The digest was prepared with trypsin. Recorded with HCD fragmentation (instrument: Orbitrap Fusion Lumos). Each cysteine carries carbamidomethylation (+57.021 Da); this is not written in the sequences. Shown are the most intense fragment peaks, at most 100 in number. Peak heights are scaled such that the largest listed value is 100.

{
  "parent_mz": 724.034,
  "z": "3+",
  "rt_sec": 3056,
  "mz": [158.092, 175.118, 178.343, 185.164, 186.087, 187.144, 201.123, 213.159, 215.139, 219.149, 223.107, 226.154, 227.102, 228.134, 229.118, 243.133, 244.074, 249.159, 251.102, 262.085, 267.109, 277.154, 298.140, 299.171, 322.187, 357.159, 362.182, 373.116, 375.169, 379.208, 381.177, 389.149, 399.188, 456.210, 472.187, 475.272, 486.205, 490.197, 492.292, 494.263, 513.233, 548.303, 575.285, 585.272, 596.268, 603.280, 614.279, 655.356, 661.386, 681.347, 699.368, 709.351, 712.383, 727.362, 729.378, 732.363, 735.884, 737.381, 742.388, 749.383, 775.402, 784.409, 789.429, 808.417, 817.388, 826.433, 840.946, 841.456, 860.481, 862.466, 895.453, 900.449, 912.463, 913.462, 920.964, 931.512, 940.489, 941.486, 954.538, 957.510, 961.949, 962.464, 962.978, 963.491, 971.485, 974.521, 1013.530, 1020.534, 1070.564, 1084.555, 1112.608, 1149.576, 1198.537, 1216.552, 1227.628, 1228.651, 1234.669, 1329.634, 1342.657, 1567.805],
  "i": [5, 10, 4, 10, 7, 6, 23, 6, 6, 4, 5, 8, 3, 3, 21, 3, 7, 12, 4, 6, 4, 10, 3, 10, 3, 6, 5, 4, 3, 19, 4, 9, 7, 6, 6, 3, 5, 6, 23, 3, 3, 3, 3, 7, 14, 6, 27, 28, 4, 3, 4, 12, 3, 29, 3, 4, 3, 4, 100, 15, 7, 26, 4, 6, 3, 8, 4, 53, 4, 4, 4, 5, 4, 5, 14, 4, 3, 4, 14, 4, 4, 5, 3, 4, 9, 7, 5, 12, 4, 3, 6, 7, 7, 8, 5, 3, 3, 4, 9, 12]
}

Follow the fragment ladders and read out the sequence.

The precursor at m/z 724.034 with charge 3+ has a neutral mass of 2169.080 Da.

Beginning at water plus a proton (19.018), read the y ions from the C-terminus:
y1 175.118: +156.100 = R
y2 322.187: +147.069 = F
y3 379.208: +57.021 = G
y4 492.292: +113.084 = L/I
y5 655.356: +163.064 = Y
y6 742.388: +87.032 = S
y7 841.456: +99.068 = V
y8 954.538: +113.082 = L/I
y10 1112.608: +158.070 = possibly A + S, or G + T (order not shown)
y11 1227.628: +115.020 = D
y12 1342.657: +115.029 = D
y14 1567.805: +225.148 = possibly K + P (order not shown)
The last y ion falls 602.28 short of MH+, which corresponds to a gap, not read here

Start at 1.007 (a proton) and follow the b series from the N-terminus:
b2 229.118: +228.111 = possibly D + L/I, or E + V, or M + P (order not shown)
b3 389.149: +160.031 = C(+57.02)
b4 490.197: +101.048 = T
b5 603.280: +113.083 = L/I
b 1216.552: +613.272 = a gap, not read here
b 1329.634: +113.082 = L/I

These singly charged ions give only part of the sequence: <228.111>CTL<225.148>DD<158.070>LVSYLGFR. I and L are not distinguished.

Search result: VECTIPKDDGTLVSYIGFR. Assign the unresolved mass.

228.111 = VE (calculated 228.111)
225.148 = PK (calculated 225.148)
158.070 = GT (calculated 158.069)
The whole peptide comes to 2169.078 Da, against 2169.080 measured.

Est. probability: 0.99
Assignments:
  158.092 y1-NH3
  175.118 y1
  185.164 internal LV-CO
  187.144 internal TI-CO
  201.123 a2
  213.159 internal LV
  215.139 internal TI
  223.107 internal SY-CO
  226.154 internal PK
  229.118 b2
  244.074 internal CT-H2O
  249.159 internal YI-CO
  251.102 internal SY
  262.085 internal CT
  277.154 internal YI
  322.187 y2
  357.159 internal CTI-H2O
  362.182 y3-NH3
  375.169 internal CTI
  379.208 y3
  389.149 b3
  456.210 internal PKDD
  472.187 b4-H2O
  490.197 b4
  492.292 y4
  513.233 internal PKDDG
  575.285 a5
  585.272 b5-H2O
  603.280 b5
  614.279 internal PKDDGT
  655.356 y5
  727.362 y13-NH3++
  735.884 y13++
  742.388 y6
  775.402 y14-H2O++
  784.409 y14++
  840.946 y15++
  841.456 y7
  954.538 y8
  962.978 y17-NH3++
  971.485 y17++
  1112.608 y10
  1198.537 b11-H2O
  1216.552 b11
  1227.628 y11
  1329.634 b12
  1342.657 y12
  1567.805 y14
Likely co-fragmented peptide: NALEGTIPDVFGSK/2 at m/z 724.37, with b2 186.087, b3 299.171, b7 699.368, y7 749.383, y8 862.466, y10 1020.534, y11 1149.576